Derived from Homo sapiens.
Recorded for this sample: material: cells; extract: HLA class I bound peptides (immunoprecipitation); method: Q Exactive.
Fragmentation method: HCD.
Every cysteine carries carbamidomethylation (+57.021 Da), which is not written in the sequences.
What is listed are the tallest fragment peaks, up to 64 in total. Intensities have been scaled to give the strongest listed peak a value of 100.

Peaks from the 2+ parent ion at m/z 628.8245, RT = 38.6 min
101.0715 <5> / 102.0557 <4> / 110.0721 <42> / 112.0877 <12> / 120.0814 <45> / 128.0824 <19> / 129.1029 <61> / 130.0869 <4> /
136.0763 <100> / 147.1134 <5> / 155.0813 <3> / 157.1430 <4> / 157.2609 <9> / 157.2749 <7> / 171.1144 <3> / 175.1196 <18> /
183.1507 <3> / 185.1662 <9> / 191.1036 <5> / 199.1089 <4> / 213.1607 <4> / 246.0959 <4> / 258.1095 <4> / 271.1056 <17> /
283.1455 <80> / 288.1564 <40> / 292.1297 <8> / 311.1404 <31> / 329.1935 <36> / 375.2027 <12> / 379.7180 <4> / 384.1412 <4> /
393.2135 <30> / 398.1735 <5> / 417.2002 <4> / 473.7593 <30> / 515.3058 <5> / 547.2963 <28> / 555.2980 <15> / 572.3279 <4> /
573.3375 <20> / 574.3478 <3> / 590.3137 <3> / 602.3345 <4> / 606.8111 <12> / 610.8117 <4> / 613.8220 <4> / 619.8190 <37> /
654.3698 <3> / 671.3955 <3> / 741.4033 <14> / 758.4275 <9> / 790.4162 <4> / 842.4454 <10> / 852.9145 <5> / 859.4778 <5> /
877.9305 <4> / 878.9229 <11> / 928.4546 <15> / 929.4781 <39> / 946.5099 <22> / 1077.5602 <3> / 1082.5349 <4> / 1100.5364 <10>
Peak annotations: 175.1196 (y_1), 329.1935 (y_3), 572.3279 (y_5), 671.3955 (y_6), 758.4275 (y_7), 379.7180 (y_7(2+)), 859.4778 (y_8), 946.5099 (y_9), 473.7593 (y_9(2+)), 547.2963 (y_10(2+)), 311.1404 (b_2), 398.1735 (b_3), 928.4546 (b_8), 1082.5349 (b_10), 555.2980 (y_5-NH3), 654.3698 (y_6-NH3), 741.4033 (y_7-NH3), 842.4454 (y_8-NH3), 929.4781 (y_9-NH3), 283.1455 (a_2), 619.8190 (precursor-H2O(2+)), 155.0813 (internal PG), 288.1564 (internal TSV), 112.0877 (imm. R-NH3), 120.0814 (imm. F), 136.0763 (imm. Y)
Matches: {"YFSTSVSRPGR": "confident, 99%"}
Chemical formula: C55H85N17O17
Error: +2.8 ppm
Matched intensity: 63%
Bonds covered: 8 of 10
Neutral mass: 1255.634 Da